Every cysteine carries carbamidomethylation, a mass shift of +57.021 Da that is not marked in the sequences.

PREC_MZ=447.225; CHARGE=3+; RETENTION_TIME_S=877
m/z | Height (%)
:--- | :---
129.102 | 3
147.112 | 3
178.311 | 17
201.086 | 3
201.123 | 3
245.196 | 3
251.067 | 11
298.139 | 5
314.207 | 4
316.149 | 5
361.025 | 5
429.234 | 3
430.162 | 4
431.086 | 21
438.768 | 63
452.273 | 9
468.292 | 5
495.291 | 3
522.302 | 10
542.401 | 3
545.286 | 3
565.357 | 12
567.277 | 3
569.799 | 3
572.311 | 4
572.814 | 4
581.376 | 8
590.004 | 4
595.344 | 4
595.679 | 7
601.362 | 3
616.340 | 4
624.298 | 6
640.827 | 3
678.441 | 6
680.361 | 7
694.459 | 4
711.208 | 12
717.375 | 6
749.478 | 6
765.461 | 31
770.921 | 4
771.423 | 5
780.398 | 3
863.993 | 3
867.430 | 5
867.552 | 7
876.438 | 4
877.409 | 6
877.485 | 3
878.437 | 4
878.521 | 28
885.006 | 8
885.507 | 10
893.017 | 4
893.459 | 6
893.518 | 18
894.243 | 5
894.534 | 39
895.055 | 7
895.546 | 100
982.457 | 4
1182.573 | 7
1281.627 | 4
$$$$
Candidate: YSLEGGRSDSLR (high, 90%)
Formula: C55H90N18O21; Theoretical neutral mass: 1338.6528 Da; Intensity explained: 6%; Cleavages seen: 7 of 11; Protein: Ankyrin-2 (ANK2, Q01484); Residues: 889-900; Species: Homo sapiens; Observed mass: 1338.653 Da; Residues whose order the peaks leave open: Y1-S2, L3-G5, S10-L11
Interpreted peaks: 545.29 is y10(2+), 717.38 is z6, 567.28 is c5, 624.30 is c6 +G, 780.40 is c7 +R, 867.43 is c8 +S, 982.46 is c9 +D, 1182.57 is c11 +SL

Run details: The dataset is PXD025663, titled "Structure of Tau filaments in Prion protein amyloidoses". Source species: Homo sapiens. Sample details: material: frontal cortex; clinical group: Alzheimer disease; extract: sarkosyl-insoluble Tau fraction. Cleaved with trypsin. Spectra from Orbitrap Fusion Lumos, fragmentation method EThcD.